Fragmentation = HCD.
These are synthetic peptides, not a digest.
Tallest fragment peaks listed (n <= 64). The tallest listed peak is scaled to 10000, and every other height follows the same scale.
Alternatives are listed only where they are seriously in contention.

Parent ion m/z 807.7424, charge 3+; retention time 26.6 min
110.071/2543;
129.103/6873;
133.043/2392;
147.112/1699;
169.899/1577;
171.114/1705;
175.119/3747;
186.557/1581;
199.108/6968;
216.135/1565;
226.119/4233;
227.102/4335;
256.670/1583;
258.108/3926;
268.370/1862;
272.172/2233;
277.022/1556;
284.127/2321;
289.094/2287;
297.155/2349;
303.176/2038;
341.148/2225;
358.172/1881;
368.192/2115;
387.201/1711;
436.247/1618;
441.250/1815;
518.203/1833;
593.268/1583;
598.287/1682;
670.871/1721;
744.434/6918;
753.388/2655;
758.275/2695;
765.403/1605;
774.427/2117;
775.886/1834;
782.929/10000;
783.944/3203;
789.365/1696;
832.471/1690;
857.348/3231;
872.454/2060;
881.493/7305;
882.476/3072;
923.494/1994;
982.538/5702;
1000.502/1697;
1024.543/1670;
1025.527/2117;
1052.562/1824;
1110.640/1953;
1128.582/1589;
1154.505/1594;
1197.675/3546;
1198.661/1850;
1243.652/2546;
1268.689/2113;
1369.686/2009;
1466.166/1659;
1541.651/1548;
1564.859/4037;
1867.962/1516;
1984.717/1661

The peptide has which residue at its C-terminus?
It is arginine (R).

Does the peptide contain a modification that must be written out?
Yes, the peptide bears carbamidomethylation on C5.

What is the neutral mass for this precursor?
That works out to 2420.205 Da: (m/z − 1.00728) × 3.

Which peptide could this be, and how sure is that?
#1 PEGGC[Carbamidomethyl]QEVPQAASKTHGLLQASR [fairly high, 90%]

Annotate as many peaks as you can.
110.071	immonium H
133.043	immonium C(cam)
171.114	int GL
175.119	y1
199.108	a2
216.135	int SK
226.119	int PQ
227.102	b2
258.108	int QE
284.127	b3
289.094	int C[Carbamidomethyl]Q
297.155	int PQA
341.148	b4
358.172	int QAAS
368.192	int PQAA
441.250	y8++
744.434	y7
758.275	b7
774.427	y15-NH3++
782.929	y15++
832.471	y16++
857.348	b8
881.493	y8
982.538	y9
1110.640	y10
1197.675	y11
1268.689	y12
1564.859	y15

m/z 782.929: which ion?
mz=782.929; ion=y15++; description=the last 15 residues (PQAASKTHGLLQASR), charge 2+